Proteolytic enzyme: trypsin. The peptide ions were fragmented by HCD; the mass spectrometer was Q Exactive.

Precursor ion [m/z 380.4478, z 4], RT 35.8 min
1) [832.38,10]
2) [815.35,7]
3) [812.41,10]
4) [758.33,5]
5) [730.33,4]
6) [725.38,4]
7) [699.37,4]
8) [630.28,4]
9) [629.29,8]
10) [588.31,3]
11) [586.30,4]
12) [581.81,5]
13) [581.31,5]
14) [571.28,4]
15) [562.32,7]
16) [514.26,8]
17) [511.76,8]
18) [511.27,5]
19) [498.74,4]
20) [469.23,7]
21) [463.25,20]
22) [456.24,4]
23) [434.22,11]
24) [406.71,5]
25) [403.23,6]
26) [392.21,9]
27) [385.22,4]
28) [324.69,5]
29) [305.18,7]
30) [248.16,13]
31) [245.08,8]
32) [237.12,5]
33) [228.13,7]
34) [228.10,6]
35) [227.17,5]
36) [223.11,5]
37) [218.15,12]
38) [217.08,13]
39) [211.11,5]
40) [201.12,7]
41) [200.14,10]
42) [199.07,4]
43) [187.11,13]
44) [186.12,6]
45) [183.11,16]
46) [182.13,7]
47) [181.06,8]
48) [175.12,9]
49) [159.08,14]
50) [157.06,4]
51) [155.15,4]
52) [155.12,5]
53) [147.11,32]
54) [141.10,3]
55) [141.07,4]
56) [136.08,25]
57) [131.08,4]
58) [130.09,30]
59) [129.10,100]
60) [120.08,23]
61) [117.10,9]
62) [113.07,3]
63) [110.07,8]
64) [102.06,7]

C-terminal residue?
It is lysine (K).

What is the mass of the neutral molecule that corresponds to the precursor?
M = (m/z − 1.00728) × 4 = 1517.762 Da.

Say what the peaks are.
y1 +K at 147.11 | y2 +A at 218.15 | y3 +S at 305.18 | y4 +S at 392.21 | y5 +A at 463.25 | y7++ +GK at 324.69 | y11++ at 581.31 | y13+++ +DE at 469.23 | y1-H2O at 129.10 | y1-NH3 at 130.09 | y2-H2O at 200.14 | b2-H2O at 211.11 | a2 at 201.12 | int(LRD) at 385.22 | int(DELR) at 514.26 | imm. E at 102.06 | y11++ 13C at 581.81

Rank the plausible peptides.
LDELRDEGKASSAK
ID confidence: confident, 99%

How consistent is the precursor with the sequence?
Error -4.2 ppm vs. calculated m/z 380.4494.